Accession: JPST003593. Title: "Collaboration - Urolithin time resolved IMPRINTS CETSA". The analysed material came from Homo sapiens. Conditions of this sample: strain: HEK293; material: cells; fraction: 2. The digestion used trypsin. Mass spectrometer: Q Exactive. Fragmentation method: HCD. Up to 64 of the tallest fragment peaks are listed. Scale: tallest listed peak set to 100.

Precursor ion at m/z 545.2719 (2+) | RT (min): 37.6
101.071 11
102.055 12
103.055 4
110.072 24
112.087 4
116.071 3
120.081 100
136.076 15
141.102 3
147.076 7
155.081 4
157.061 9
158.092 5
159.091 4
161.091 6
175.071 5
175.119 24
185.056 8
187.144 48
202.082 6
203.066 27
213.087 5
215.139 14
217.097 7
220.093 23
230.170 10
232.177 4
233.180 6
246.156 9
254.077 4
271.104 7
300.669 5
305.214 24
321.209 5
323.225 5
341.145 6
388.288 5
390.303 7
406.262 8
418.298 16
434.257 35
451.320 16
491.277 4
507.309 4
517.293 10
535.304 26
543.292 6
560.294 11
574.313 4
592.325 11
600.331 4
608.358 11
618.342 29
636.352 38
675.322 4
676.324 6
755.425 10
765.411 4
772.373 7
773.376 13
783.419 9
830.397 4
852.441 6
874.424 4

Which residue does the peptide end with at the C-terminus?
Asparagine [N].

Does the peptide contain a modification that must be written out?
Yes, this peptide has a TMTpro tag on the N-terminus.

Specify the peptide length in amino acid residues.
7 residues.

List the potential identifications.
1. (tmtpro)-ETTFSSN 95%

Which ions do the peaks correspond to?
102.055 → immonium E
120.081 → immonium F
147.076 → int. SS-CO
157.061 → int. SS-H2O
175.071 → int. SS
202.082 → y(2)-H2O
203.066 → y(2)-NH3
220.093 → y(2)
305.214 → whole tag
406.262 → a(1)
434.257 → b(1)
507.309 → a(2)
517.293 → b(2)-H2O
535.304 → b(2)
608.358 → a(3)
618.342 → b(3)-H2O
636.352 → b(3)
755.425 → a(4)
765.411 → b(4)-H2O
783.419 → b(4)
852.441 → b(5)-H2O

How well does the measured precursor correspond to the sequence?
Theory gives m/z 545.2728; the error is then -1.7 ppm.

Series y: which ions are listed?
y2.

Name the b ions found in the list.
b1, b2, b3 and b4.